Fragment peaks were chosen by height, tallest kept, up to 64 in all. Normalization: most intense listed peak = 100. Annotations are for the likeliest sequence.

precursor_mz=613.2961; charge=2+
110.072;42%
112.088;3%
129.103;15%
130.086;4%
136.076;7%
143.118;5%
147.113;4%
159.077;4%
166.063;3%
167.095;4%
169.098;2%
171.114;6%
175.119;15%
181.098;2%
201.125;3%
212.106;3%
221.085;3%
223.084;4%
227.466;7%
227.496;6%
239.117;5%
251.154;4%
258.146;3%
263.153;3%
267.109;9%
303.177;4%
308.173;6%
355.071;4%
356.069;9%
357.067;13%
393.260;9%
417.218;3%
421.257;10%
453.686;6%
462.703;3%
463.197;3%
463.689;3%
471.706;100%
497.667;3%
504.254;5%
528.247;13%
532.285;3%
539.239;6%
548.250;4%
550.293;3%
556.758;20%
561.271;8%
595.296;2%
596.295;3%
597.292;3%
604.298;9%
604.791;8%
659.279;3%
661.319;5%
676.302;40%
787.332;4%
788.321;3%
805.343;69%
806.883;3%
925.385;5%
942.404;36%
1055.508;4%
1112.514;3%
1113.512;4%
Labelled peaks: y1 = 175.12 | y3 = 417.22 | y4 = 504.25 | y5 = 676.30 | y6 = 805.34 | y7 = 942.40 | y7++ = 471.71 | y8++ = 528.25 | y9 = 1112.51 | y9++ = 556.76 | b2 = 171.11 | b4 = 421.26 | y5-NH3 = 659.28 | y6-H2O = 787.33 | y6-NH3 = 788.32 | y7-NH3 = 925.39 | y7-H2O++ = 462.70 | y7-NH3++ = 463.20 | y9-NH3++ = 548.25 | b5-H2O = 532.29 | a2 = 143.12 | a4 = 393.26 | parent-H2O++ = 604.30 | parent-NH3++ = 604.79 | int(HE) = 267.11 | int(GIH) = 308.17 | imm H = 110.07 | imm R-NH3 = 112.09 | y9 isotope = 1113.51
ID: LGIHED[+57.0215]SQNR - 75%
Observed mass: 1224.578 Da

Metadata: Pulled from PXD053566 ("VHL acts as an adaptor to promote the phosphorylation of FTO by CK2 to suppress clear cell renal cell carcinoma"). Sample species: Homo sapiens. The study asks how loss of the VHL E3 ligase drives clear cell renal cell carcinoma, and proposes that VHL binds the m6A demethylase FTO and acts as an adaptor for CK2 phosphorylation of FTO. Two proteomics runs are deposited, likely from interaction or phosphorylation analysis of cultured cells. For digestion, trypsin was used. The fragmentation method was HCD, and the measurements were made on Q Exactive HF.